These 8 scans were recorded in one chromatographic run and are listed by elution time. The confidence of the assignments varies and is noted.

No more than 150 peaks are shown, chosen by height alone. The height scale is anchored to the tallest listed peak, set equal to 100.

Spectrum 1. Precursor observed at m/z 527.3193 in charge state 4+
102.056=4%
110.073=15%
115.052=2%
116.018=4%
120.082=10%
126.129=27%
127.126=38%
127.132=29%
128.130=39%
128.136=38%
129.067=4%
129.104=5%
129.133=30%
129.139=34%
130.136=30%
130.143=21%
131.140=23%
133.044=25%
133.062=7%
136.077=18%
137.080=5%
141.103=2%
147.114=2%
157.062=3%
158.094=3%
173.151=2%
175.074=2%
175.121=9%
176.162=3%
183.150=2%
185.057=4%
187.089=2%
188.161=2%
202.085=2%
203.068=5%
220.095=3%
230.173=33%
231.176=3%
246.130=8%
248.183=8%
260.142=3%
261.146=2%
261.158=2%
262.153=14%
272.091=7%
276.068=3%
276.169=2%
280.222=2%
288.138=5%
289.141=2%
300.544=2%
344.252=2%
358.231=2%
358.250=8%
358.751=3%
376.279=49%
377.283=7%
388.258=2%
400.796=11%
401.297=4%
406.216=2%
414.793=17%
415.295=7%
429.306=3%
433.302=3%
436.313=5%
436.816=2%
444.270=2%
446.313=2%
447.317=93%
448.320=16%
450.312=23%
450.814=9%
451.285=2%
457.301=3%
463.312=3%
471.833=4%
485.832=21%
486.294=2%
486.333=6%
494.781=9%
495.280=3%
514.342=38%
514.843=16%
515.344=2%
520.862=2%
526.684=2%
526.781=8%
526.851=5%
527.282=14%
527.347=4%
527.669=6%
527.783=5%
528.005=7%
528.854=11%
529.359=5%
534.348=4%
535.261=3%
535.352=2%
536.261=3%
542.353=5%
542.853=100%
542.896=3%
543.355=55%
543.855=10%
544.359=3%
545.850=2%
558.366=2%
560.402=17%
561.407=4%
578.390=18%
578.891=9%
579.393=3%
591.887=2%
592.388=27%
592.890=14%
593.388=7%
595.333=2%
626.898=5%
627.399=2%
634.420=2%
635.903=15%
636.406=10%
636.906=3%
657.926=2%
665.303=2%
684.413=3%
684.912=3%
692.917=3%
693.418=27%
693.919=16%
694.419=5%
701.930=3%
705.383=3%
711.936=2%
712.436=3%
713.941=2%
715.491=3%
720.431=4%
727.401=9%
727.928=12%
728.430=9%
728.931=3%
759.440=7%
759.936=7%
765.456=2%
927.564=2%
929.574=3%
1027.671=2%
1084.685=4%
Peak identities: 376.28 [y1+], 447.32 [y2+], 560.40 [y3+], 720.43 [y4+], 715.49 [b2+], 358.25 [b2++], 414.79 [b3++], 450.31 [b4++], 485.83 [b5++], 1027.67 [b6+], 514.34 [b6++], 542.85 [b7++], 592.39 [b8++], 635.90 [b9++], 693.42 [b10++], 429.31 [y2-H2O+], 626.90 [b9-H2O++], 684.41 [b10-H2O++], 115.05 [GG internal], 129.07 [AG internal], 175.07 [SD-CO internal], 185.06 [SD-H2O internal], 203.07 [SD internal], 276.07 [DC[Carbamidomethyl] internal], 133.04 [Imm-C(cam)], 230.17 [intact tag], 126.13 [reporter ion], 127.13 [reporter ion], 127.13 [reporter ion], 128.13 [reporter ion], 128.14 [reporter ion], 129.13 [reporter ion], 129.14 [reporter ion], 130.14 [reporter ion], 130.14 [reporter ion], 131.14 [reporter ion], 231.18 [intact tag iso1], 358.75 [b2++ iso1], 377.28 [y1+ iso1], 415.30 [b3++ iso1], 448.32 [y2+ iso1], 450.81 [b4++ iso1], 486.33 [b5++ iso1], 514.84 [b6++ iso1], 515.34 [b6++ iso2], 543.36 [b7++ iso1], 543.86 [b7++ iso2], 544.36 [b7++ iso3], 561.41 [y3+ iso1], 592.89 [b8++ iso1], 593.39 [b8++ iso2], 627.40 [b9-H2O++ iso1], 636.41 [b9++ iso1], 636.91 [b9++ iso2], 684.91 [b10-H2O++ iso1], 693.92 [b10++ iso1], 694.42 [b10++ iso2]
Putative peptide: [TMT6plex]-K[TMT6plex]QLAAGGVSDC[Carbamidomethyl]LAK[TMT6plex] with an M+1 precursor (99%)
Intensity explained: 71% | Bonds covered: 12 of 13 | Order taken from the database: K1-Q2

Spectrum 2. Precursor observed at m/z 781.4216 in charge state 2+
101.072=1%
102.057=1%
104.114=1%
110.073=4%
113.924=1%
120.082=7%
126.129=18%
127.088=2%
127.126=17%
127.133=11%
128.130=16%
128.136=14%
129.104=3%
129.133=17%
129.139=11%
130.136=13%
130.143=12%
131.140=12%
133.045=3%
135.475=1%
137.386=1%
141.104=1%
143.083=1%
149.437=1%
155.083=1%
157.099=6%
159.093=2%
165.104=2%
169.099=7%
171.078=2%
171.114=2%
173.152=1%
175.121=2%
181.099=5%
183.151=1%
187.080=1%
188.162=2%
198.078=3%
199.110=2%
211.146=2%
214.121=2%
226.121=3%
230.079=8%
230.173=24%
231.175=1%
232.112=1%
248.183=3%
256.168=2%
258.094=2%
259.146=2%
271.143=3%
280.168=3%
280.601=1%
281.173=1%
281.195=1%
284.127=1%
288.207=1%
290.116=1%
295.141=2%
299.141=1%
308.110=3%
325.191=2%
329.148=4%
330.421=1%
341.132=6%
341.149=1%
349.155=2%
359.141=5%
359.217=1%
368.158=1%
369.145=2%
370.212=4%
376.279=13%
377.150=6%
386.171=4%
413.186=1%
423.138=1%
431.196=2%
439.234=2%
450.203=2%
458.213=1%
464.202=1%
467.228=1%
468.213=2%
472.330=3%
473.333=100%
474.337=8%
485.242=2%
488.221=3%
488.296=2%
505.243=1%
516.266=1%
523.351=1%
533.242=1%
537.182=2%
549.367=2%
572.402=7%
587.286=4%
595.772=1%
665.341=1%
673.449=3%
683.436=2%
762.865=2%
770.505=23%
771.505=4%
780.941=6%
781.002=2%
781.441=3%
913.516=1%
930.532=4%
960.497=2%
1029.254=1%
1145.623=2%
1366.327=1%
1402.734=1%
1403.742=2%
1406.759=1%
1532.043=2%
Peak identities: 376.28 [y1+], 473.33 [y2+], 572.40 [y3+], 673.45 [y4+], 770.51 [y5+], 930.53 [y6+], 157.10 [b2+], 256.17 [b3+], 370.21 [b4+], 485.24 [b5+], 913.52 [y6-NH3+], 467.23 [b5-H2O+], 468.21 [b5-NH3+], 171.11 [PT-CO internal], 181.10 [PT-H2O internal], 199.11 [PT internal], 214.12 [VN internal], 230.08 [ND internal], 258.09 [C[Carbamidomethyl]P internal], 271.14 [GVN internal], 308.11 [FC[Carbamidomethyl] internal], 329.15 [VND internal], 341.13 [C[Carbamidomethyl]PT-H2O internal], 359.14 [C[Carbamidomethyl]PT internal], 377.15 [NDF internal], 386.17 [GVND internal], 423.14 [DFC[Carbamidomethyl] internal], 458.21 [C[Carbamidomethyl]PTV internal], 537.18 [NDFC[Carbamidomethyl] internal], 120.08 [Imm-F], 133.05 [Imm-C(cam)], 230.17 [intact tag], 126.13 [reporter ion], 127.13 [reporter ion], 127.13 [reporter ion], 128.13 [reporter ion], 128.14 [reporter ion], 129.13 [reporter ion], 129.14 [reporter ion], 130.14 [reporter ion], 130.14 [reporter ion], 131.14 [reporter ion], 231.18 [intact tag iso1], 474.34 [y2+ iso1], 771.51 [y5+ iso1]
Putative peptide: VGVNDFC[Carbamidomethyl]PTVPK[TMT6plex] (99%)
Intensity explained: 75% | Bonds covered: 10 of 11 | Order taken from the database: V1-G2

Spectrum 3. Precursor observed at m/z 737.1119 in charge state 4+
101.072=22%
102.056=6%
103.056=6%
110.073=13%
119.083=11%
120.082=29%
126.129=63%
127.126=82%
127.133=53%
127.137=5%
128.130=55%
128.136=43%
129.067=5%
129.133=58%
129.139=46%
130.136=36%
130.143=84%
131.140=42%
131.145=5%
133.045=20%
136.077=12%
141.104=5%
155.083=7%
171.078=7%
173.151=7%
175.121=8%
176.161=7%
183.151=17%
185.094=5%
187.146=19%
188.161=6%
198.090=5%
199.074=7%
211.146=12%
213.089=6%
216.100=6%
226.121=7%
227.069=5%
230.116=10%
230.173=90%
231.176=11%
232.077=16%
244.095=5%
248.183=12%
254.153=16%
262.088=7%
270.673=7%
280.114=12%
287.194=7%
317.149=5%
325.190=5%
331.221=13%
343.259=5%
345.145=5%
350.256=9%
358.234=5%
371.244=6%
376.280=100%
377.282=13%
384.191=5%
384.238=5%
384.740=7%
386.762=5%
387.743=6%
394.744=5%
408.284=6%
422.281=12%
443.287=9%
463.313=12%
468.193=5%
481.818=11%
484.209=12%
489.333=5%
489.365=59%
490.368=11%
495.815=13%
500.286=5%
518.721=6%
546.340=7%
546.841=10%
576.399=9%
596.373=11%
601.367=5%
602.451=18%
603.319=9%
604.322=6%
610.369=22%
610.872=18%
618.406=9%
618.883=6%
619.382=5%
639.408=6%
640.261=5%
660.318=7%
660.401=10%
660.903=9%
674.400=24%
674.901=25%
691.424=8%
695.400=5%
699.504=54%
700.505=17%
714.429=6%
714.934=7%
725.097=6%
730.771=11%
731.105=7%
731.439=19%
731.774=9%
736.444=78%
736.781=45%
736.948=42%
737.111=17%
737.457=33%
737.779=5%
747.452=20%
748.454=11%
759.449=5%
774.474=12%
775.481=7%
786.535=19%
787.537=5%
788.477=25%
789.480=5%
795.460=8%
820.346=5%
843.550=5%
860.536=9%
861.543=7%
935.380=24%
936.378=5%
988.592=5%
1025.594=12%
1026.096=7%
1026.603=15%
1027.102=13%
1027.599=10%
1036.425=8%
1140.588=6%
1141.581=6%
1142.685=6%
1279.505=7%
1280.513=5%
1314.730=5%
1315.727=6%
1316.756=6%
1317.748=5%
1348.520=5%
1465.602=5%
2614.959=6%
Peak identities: 376.28 [y1+], 489.37 [y2+], 602.45 [y3+], 699.50 [y4+], 350.26 [y4++], 786.54 [y5+], 371.24 [b3+], 500.29 [b4+], 660.32 [b5+], 820.35 [b6+], 935.38 [b7+], 468.19 [b7++], 1036.43 [b8+], 518.72 [b8++], 1279.51 [b10+], 640.26 [b10++], 1465.60 [b12+], 1348.52 [b11-H2O+], 187.15 [a2+], 737.11 [parent++++], 317.15 [STQ internal], 345.15 [DTQ internal], 101.07 [Imm-Q], 102.06 [Imm-E], 120.08 [Imm-F], 133.05 [Imm-C(cam)], 230.17 [intact tag], 126.13 [reporter ion], 127.13 [reporter ion], 127.13 [reporter ion], 127.14 [reporter ion], 128.13 [reporter ion], 128.14 [reporter ion], 129.13 [reporter ion], 129.14 [reporter ion], 130.14 [reporter ion], 130.14 [reporter ion], 131.14 [reporter ion], 131.15 [reporter ion], 231.18 [intact tag iso1], 377.28 [y1+ iso1], 490.37 [y2+ iso1], 700.51 [y4+ iso1], 787.54 [y5+ iso1], 936.38 [b7+ iso1], 1280.51 [b10+ iso1]
Putative peptide: TLREC[Carbamidomethyl]C[Carbamidomethyl]DTQDSVAC[Carbamidomethyl]FSTQSPLLK[TMT6plex] (99%)
Intensity explained: 52% | Bonds covered: 13 of 22 | Order taken from the database: T1-R3, Q9-D10, S11-V12, A13-Q18

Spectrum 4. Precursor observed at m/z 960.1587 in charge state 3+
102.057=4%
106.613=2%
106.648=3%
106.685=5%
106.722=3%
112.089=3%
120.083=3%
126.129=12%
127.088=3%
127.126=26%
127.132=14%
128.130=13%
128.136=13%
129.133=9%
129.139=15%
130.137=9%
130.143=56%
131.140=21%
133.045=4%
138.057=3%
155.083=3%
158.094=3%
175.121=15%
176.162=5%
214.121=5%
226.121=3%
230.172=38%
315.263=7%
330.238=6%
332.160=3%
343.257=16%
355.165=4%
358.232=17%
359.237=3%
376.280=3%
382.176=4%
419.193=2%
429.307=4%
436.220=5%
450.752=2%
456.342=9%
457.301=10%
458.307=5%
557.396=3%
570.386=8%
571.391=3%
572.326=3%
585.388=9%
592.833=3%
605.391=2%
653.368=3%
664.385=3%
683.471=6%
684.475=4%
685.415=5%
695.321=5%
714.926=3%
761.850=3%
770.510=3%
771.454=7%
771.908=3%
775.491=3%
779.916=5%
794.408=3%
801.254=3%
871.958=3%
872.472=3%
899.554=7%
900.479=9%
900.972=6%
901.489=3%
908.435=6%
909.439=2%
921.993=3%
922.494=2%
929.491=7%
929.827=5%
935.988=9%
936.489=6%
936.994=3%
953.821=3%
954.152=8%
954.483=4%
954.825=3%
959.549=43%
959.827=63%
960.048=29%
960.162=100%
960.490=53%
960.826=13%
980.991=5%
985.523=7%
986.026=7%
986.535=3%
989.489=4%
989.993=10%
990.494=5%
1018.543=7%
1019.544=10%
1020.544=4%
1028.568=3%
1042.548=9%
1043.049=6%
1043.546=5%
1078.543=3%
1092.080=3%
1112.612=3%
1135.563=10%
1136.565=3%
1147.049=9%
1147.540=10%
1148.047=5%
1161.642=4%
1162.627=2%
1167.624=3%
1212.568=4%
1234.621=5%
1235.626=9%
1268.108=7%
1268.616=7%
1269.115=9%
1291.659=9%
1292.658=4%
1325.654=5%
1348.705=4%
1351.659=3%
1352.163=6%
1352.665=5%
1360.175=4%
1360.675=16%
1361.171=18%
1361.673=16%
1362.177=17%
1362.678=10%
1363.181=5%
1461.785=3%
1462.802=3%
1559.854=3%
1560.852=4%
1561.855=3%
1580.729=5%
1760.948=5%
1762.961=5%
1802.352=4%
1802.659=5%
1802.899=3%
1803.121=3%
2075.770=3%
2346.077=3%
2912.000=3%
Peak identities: 175.12 [y1+], 436.22 [y4+], 695.32 [y6+], 908.44 [y8+], 1078.54 [y10+], 1135.56 [y11+], 1234.62 [y12+], 1291.66 [y13+], 1580.73 [y15+], 989.49 [y18++], 1147.05 [y21++], 1268.11 [y23++], 343.26 [b1+], 456.34 [b2+], 585.39 [b3+], 771.45 [b5+], 1028.57 [b7+], 592.83 [b8++], 871.96 [b13++], 935.99 [b15++], 985.52 [b16++], 1042.55 [b17++], 1092.08 [b18++], 158.09 [y1-NH3+], 332.16 [y3-NH3+], 419.19 [y4-NH3+], 980.99 [y18-NH3++], 1167.62 [b8-NH3+], 315.26 [a1+], 557.40 [a3+], 953.82 [parent-H2O+++], 954.15 [parent-NH3+++], 959.83 [parent+++], 214.12 [GVG internal], 102.06 [Imm-E], 112.09 [Imm-R-NH3], 133.05 [Imm-C(cam)], 230.17 [intact tag], 126.13 [reporter ion], 127.13 [reporter ion], 127.13 [reporter ion], 128.13 [reporter ion], 128.14 [reporter ion], 129.13 [reporter ion], 129.14 [reporter ion], 130.14 [reporter ion], 130.14 [reporter ion], 131.14 [reporter ion], 909.44 [y8+ iso1], 936.49 [b15++ iso1], 936.99 [b15++ iso2], 954.48 [parent-NH3+++ iso1], 954.83 [parent-NH3+++ iso2], 960.16 [parent+++ iso1], 960.49 [parent+++ iso2], 960.83 [parent+++ iso3], 986.03 [b16++ iso1], 986.54 [b16++ iso2], 989.99 [y18++ iso1], 990.49 [y18++ iso2], 1043.05 [b17++ iso1], 1043.55 [b17++ iso2], 1136.57 [y11+ iso1], 1235.63 [y12+ iso1], 1268.62 [y23++ iso1], 1269.12 [y23++ iso2], 1292.66 [y13+ iso1]
Putative peptide: [TMT6plex]-LLEGEEQRLC[Carbamidomethyl]EGVGAVNVC[Carbamidomethyl]VSSSR with an M+1 precursor (99%)
Intensity explained: 61% | Bonds covered: 18 of 23 | Order taken from the database: G4-E5, C10-E11, C19-V20

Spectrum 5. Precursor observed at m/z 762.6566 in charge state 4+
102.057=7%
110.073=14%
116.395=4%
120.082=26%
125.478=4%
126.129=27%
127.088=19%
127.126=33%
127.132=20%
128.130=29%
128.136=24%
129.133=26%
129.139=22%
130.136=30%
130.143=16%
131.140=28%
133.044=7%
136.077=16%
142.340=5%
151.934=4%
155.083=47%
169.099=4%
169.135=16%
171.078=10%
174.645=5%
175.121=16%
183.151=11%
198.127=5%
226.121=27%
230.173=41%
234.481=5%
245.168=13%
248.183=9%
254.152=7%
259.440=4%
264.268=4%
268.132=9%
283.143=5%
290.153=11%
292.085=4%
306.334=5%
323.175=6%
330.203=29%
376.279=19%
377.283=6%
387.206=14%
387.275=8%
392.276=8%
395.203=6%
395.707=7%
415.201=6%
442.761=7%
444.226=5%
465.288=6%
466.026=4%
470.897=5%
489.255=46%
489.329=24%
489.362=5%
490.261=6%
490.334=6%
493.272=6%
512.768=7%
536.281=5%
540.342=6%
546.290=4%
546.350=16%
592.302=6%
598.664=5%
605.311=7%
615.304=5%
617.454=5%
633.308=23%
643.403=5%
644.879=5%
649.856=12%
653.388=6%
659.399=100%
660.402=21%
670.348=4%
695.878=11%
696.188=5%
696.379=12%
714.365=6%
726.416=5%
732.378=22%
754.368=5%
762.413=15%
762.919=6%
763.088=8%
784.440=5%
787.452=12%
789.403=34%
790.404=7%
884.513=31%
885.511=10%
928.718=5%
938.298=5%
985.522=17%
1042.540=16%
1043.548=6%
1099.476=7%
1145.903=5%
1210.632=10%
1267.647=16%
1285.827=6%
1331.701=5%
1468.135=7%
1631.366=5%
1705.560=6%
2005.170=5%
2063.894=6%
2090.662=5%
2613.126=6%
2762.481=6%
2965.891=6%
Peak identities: 376.28 [y1+], 489.33 [y2+], 245.17 [y2++], 546.35 [y3+], 659.40 [y4+], 330.20 [y4++], 787.45 [y6+], 884.51 [y7+], 442.76 [y7++], 649.86 [y11++], 489.26 [b3+], 633.31 [b5+], 732.38 [b6+], 789.40 [b7+], 985.52 [b9+], 1042.54 [b10+], 1210.63 [b12+], 1267.65 [b13+], 615.30 [b5-H2O+], 714.37 [b6-H2O+], 605.31 [a5+], 127.09 [GP-CO internal], 155.08 [GP internal], 169.10 [PA internal], 171.08 [P[Oxidation]G internal], 226.12 [GPA internal], 254.15 [VGP internal], 268.13 [GPP[Oxidation] internal], 283.14 [GPAG internal], 323.18 [PAGP internal], 415.20 [PP[Oxidation]GF internal], 120.08 [Imm-F], 230.17 [intact tag], 126.13 [reporter ion], 127.13 [reporter ion], 127.13 [reporter ion], 128.13 [reporter ion], 128.14 [reporter ion], 129.13 [reporter ion], 129.14 [reporter ion], 130.14 [reporter ion], 130.14 [reporter ion], 131.14 [reporter ion], 377.28 [y1+ iso1], 490.26 [b3+ iso1], 490.33 [y2+ iso1], 660.40 [y4+ iso1], 790.40 [b7+ iso1], 885.51 [y7+ iso1], 1043.55 [b10+ iso1]
Putative peptide: [TMT6plex]-GSDGSVGPVGPAGPIGSAGPP[Oxidation]GFPGAP[Oxidation]GP[Oxidation]K[TMT6plex] (70%) / none of these (30%)

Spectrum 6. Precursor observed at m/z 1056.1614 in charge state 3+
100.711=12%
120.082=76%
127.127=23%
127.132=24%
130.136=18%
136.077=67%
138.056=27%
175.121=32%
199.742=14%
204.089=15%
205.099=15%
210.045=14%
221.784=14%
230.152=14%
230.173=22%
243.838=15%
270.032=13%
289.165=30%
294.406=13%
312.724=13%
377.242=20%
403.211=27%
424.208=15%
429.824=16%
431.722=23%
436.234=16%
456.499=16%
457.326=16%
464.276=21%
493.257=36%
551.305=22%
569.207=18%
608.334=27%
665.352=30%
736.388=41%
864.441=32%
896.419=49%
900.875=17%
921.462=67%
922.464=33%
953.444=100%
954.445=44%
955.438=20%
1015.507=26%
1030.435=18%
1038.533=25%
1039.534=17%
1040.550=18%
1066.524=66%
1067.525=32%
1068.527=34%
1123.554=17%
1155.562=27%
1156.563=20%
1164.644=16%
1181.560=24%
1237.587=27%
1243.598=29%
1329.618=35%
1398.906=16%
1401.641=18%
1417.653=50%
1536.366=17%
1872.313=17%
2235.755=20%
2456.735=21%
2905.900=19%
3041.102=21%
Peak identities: 175.12 [y1+], 289.17 [y3+], 436.23 [y4+], 493.26 [y5+], 864.44 [y10+], 921.46 [y11+], 1068.53 [y12+], 1155.56 [y13+], 1329.62 [y15+], 377.24 [b1+], 464.28 [b2+], 551.31 [b3+], 608.33 [b4+], 665.35 [b5+], 736.39 [b6+], 896.42 [b7+], 953.44 [b8+], 1066.52 [b9+], 1123.55 [b10+], 1237.59 [b12+], 424.21 [y10-NH3++], 1038.53 [a9+], 205.10 [FG internal], 120.08 [Imm-F], 136.08 [Imm-Y], 230.17 [intact tag], 127.13 [reporter ion], 127.13 [reporter ion], 130.14 [reporter ion], 922.46 [y11+ iso1], 954.45 [b8+ iso1], 1039.53 [a9+ iso1], 1067.53 [b9+ iso1], 1156.56 [y13+ iso1]
Putative peptide: [TMT6plex]-FSSGGAC[Carbamidomethyl]GIGGGYGGSFSSSSFGGGLGSGFGGR with an M+2 precursor (99%)
Intensity explained: 64% | Bonds covered: 20 of 32 | Order taken from the database: Y13-S18, G24-S28

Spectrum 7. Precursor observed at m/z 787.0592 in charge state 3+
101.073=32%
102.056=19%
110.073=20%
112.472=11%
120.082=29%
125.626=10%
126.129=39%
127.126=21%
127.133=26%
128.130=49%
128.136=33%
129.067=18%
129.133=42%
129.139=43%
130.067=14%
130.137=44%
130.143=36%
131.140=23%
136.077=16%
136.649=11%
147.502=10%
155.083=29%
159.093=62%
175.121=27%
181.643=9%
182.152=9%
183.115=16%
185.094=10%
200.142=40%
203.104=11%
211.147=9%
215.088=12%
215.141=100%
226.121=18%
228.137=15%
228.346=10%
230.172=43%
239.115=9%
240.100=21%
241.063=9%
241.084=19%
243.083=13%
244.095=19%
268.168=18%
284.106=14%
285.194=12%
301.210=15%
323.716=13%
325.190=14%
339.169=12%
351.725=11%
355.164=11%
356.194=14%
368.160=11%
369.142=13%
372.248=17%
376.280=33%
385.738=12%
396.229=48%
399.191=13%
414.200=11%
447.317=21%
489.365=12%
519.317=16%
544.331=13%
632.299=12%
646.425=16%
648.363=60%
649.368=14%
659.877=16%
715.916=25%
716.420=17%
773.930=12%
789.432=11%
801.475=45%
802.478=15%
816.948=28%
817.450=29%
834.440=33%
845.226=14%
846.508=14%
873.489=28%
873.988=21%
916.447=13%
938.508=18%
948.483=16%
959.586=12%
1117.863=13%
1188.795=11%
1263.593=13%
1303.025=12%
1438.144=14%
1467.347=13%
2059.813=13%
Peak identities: 215.14 [y2+], 301.21 [b1+], 372.25 [b2+], 519.32 [b3+], 648.36 [b4+], 834.44 [b5+], 948.48 [b6+], 1263.59 [b9+], 325.19 [y3-H2O+], 268.17 [PGL internal], 339.17 [PSPG internal], 396.23 [PGLQ internal], 101.07 [Imm-Q], 102.06 [Imm-E], 120.08 [Imm-F], 159.09 [Imm-W], 230.17 [intact tag], 126.13 [reporter ion], 127.13 [reporter ion], 127.13 [reporter ion], 128.13 [reporter ion], 128.14 [reporter ion], 129.13 [reporter ion], 129.14 [reporter ion], 130.14 [reporter ion], 130.14 [reporter ion], 131.14 [reporter ion], 649.37 [b4+ iso1]
Putative peptide: [TMT6plex]-AAFEWNEEGAGSSPSPGLQPV (90%)
Intensity explained: 47% | Bonds covered: 8 of 20 | Order taken from the database: E7-G9, A10-Q19, P20-V21

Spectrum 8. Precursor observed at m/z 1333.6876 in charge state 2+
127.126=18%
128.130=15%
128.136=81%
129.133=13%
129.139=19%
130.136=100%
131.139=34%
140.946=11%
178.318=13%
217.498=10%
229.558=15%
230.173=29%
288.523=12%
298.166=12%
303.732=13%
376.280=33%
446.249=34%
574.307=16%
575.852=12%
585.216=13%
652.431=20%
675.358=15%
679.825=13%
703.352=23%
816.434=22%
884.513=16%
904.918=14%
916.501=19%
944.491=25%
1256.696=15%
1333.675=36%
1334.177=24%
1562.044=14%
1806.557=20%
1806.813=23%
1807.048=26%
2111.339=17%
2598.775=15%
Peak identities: 376.28 [y1+], 652.43 [y3+], 884.51 [y5+], 446.25 [b2+], 574.31 [b3+], 703.35 [b4+], 816.43 [b5+], 944.49 [b6+], 675.36 [a4+], 916.50 [a6+], 230.17 [intact tag], 127.13 [reporter ion], 128.13 [reporter ion], 128.14 [reporter ion], 129.13 [reporter ion], 129.14 [reporter ion], 130.14 [reporter ion], 131.14 [reporter ion]
Putative peptide: [TMT6plex]-TDQELQYESLSEEMTYLK[TMT6plex] with an M+1 precursor (90%)
Intensity explained: 62% | Bonds covered: 8 of 17 | Order taken from the database: T1-D2, Y7-E13, M14-T15, Y16-L17

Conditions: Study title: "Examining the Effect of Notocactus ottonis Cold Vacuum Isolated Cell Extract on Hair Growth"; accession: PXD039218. Skin proteins extracted, FASP trypsin digestion, TMT 10-plex labelling, basic pH reversed-phase stage-tip fractionation into 12 fractions, LC-MS/MS on Q Exactive. The sample: organism: Mus musculus; material: skin; treatment: vehicle (propylene glycol, ethanol, water); time: 1 week; fraction: 4. Digestion was done with trypsin. MS instrument: Q Exactive | fragmentation: HCD.